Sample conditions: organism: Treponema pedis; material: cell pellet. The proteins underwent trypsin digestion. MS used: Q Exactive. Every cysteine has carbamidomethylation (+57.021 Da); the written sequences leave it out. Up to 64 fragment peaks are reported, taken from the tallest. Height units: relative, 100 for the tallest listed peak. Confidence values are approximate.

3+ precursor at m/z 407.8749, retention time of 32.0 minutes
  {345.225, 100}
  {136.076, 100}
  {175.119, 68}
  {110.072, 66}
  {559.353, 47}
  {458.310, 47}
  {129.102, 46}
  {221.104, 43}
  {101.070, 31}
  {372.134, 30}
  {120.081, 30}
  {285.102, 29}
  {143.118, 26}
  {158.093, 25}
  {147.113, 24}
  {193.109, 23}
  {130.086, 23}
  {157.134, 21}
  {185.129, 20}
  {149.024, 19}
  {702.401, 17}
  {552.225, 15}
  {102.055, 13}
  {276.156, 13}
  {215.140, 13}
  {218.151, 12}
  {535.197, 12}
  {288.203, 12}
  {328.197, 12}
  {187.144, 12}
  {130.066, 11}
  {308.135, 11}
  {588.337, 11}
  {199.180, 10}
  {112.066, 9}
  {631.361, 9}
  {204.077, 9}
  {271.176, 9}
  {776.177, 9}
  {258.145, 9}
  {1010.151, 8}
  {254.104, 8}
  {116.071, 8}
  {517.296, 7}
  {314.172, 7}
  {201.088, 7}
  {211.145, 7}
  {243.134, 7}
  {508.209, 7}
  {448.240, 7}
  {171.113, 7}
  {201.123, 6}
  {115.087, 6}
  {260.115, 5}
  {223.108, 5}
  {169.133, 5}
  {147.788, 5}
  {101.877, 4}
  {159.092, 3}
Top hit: HM[+15.9949]SYQTLGLR (prob. 99%)
Modifications: oxidation on M2; Molecular formula: C52H84N16O16S; Calculated monoisotopic mass: 1220.5972 Da; Precursor error: +4.6 ppm; Share of listed intensity explained: 60%; From protein: Lipoprotein (TPE_2481, S6A1W7); Precursor neutral mass: 1220.603 Da; Order not shown by the fragments: H1-M2
Assigned peaks:
| m/z | ion |
|---|---|
| 101.070 | Imm-Q |
| 110.072 | Imm-H |
| 136.076 | Imm-Y |
| 143.118 | int LG-28 |
| 158.093 | y1-17 |
| 171.113 | int LG |
| 175.119 | y1 |
| 187.144 | int TL-28 |
| 215.140 | int TL |
| 221.104 | b2-64 |
| 271.176 | y2-17 |
| 285.102 | b2 |
| 288.203 | y2 |
| 308.135 | b3-64 |
| 328.197 | y3-17 |
| 345.225 | y3 |
| 372.134 | b3 |
| 458.310 | y4 |
| 535.197 | b4 |
| 559.353 | y5 |